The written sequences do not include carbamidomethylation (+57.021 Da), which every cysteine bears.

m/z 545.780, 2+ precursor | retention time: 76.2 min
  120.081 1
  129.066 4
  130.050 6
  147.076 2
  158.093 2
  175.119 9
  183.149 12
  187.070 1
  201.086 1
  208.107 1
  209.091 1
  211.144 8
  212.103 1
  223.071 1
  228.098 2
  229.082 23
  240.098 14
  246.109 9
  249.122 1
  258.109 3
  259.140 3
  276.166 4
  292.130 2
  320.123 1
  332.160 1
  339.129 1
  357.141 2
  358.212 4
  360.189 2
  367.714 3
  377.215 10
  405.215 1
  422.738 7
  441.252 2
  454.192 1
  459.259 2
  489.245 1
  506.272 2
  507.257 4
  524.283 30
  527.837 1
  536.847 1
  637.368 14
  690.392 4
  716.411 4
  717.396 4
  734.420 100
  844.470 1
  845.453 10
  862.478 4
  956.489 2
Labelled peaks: {"y1 +R": 175.119, "y2 +T": 276.166, "y3 +T": 377.215, "y4 +F": 524.283, "y5 +I": 637.368, "y6 +P": 734.420, "y6^2+": 367.714, "y7 +Q": 862.478, "b2 +[Acetyl]-GE": 229.082, "b3 +Q": 357.141, "b4 +P": 454.192, "y1-NH3": 158.093, "y2-NH3": 259.140, "y3-NH3": 360.189, "y4-H2O": 506.272, "y4-NH3": 507.257, "y6-H2O": 716.411, "y6-NH3": 717.396, "y7-H2O": 844.470, "y7-NH3": 845.453, "y7-H2O^2+": 422.738, "b3-H2O": 339.129, "a2": 201.086, "internal PI-CO": 183.149, "internal PI": 211.144, "internal EQ-H2O": 240.098, "internal FT": 249.122, "internal EQ": 258.109, "internal PIF": 358.212, "internal PIFT": 459.259, "immonium F": 120.081}
Best candidate: [Acetyl]-GEQPIFTTR
P(correct): 0.99
Modifications: acetylation on the N-terminus
Molecular formula: C48H75N13O16
Monoisotopic mass: 1089.5455 Da
Bonds covered: 7 of 8
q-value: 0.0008
Order not fixed by the main ion series: G1-E2

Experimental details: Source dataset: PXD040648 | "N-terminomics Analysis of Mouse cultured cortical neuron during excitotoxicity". The sample is from Mus musculus. Sample conditions: strain: C57BL/6; material: primary cortical neurons (embryonic, 7 days in vitro); medium: neurobasal medium with B27; extract: N-terminal peptide enrichment (TAILS); fraction: fraction 1. Proteins were digested with trypsin. Spectra were recorded on LTQ Orbitrap using HCD fragmentation.